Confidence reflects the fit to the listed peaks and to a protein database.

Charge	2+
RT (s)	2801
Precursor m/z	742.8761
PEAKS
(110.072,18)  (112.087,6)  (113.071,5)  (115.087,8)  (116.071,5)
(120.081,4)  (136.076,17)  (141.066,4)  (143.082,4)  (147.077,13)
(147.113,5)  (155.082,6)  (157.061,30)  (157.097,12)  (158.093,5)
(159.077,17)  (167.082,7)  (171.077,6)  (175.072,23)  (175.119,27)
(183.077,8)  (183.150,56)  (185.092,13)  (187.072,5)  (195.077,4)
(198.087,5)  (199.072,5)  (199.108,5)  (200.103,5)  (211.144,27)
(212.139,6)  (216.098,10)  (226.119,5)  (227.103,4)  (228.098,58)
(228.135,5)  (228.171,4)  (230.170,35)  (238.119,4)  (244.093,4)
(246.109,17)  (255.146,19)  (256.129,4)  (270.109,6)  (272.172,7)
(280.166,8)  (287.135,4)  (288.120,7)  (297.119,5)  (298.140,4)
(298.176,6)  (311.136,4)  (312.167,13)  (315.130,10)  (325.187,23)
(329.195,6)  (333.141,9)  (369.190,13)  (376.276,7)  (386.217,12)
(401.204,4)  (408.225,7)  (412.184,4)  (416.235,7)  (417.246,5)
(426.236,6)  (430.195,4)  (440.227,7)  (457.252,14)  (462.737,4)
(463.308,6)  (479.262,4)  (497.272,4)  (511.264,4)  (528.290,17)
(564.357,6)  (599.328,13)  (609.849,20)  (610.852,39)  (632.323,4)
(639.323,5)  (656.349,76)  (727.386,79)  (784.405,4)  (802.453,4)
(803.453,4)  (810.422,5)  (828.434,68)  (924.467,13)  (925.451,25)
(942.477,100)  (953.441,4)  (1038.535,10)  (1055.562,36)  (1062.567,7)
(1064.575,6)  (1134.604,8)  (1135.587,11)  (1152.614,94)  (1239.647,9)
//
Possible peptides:
* SSASPLNTAGAAAGGPR: 0.99
Monoisotopic mass: 1483.7379 Da | Precursor error: -0.2 ppm | Bonds covered: 15 of 16 | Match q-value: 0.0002 | Observed mass: 1483.738 Da
Ion assignments: R-NH3 immonium at 112.09; int AA-CO at 115.09; int SA-H2O at 141.07; int AA at 143.08; a2 at 147.08; int GP at 155.08; b2-H2O at 157.06; int SP-CO at 157.10; y1-NH3 at 158.09; int SA at 159.08; int SP-H2O at 167.08; b2 at 175.07; y1 at 175.12; int PL-CO at 183.15; int SP at 185.09; int NT-H2O at 198.09; int AGA at 200.10; int PL at 211.14; int NT at 216.10; b3-H2O at 228.10; int LN at 228.14; int ASP-H2O at 238.12; b3 at 246.11; y2-NH3 at 255.15; int ASP at 256.13; y2 at 272.17; int SPL-H2O at 280.17; int NTA at 287.14; int SPL at 298.18; y3-NH3 at 312.17; b4-H2O at 315.13; int PLN at 325.19; y3 at 329.20; b4 at 333.14; y4-NH3 at 369.19; y4 at 386.22; b5-H2O at 412.18; int PLNT at 426.24; b5 at 430.20; y5-NH3 at 440.23; y5 at 457.25; y11-H2O 2+ at 462.74; int PLNTA at 497.27; y6-NH3 at 511.26; y6 at 528.29; y7 at 599.33; y8-NH3 at 639.32; y8 at 656.35; y9 at 727.39; y10-H2O at 810.42; y10 at 828.43; y11-H2O at 924.47; y11-NH3 at 925.45; y11 at 942.48; y12-NH3 at 1038.54; y12 at 1055.56; y13-H2O at 1134.60; y13-NH3 at 1135.59; y13 at 1152.61; y14 at 1239.65

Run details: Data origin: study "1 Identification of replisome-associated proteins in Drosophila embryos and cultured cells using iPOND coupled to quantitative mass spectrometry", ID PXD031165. The sample was obtained from Drosophila melanogaster. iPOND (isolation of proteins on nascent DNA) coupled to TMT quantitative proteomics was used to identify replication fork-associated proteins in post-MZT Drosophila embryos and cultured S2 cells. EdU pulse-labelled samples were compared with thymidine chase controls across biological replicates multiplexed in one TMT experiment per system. Experimental condition: extract: iPOND streptavidin pull-down of EdU-labelled nascent chromatin; multiplexed conditions: EdU pulse and thymidine chase replicates. The digesting enzyme was trypsin. Note that fragmentation was by HCD.